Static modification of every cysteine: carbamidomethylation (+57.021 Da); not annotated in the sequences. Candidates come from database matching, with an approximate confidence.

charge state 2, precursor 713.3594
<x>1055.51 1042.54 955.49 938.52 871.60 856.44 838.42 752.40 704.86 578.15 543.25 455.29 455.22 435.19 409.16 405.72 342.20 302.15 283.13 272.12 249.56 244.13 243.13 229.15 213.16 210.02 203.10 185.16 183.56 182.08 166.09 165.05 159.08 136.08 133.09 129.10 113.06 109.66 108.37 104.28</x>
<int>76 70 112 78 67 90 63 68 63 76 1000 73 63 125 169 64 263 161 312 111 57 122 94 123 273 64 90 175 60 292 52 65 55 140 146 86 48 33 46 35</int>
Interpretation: VLEIEGTNVSTTY
Est. probability: 99%
Lower-ranked matches: none close
Modified residues: none
Mass error: +0.5 ppm
Intensity explained: 34%
Backbone bonds with an ion: 7 of 12
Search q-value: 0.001
Source protein: Cilia- and flagella-associated protein 20 (CFAP20, Q9Y6A4)
Position in protein: 46-58
Protein's organism: Homo sapiens
Peak annotations: 283.13 y2; 182.08 y1; 213.16 b2; 342.20 b3; 185.16 a2; 136.08 imm. Y; 856.44 b8; 455.29 b4; 1042.54 b10; 838.42 b8-H2O

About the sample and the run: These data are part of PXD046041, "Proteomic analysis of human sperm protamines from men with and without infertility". The sample derives from Homo sapiens. Proteins were digested with chymotrypsin. The spectra were recorded on Orbitrap Fusion Lumos.